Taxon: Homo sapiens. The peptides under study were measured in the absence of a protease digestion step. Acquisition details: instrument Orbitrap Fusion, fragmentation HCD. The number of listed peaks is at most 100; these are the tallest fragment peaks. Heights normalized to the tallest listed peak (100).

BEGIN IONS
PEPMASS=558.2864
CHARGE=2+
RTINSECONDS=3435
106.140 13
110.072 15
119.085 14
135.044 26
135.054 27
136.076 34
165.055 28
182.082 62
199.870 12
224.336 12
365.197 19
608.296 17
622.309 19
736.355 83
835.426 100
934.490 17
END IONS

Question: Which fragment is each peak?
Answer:
110.07	imm. H
136.08	imm. Y
182.08	y1
365.20	b3
622.31	b5
736.36	b6
835.43	b7
934.49	b8

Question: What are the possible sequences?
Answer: NLHWANVVY 0.99

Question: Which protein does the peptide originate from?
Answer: Serum paraoxonase/arylesterase 2 (PON2, Q15165), residues 198 to 206.

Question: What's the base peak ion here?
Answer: At m/z 835.426: b7, corresponding to the first 7 residues (NLHWANV), charge 1+.

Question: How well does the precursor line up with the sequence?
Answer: The m/z calculates to 558.2853, so the error is +2.0 ppm.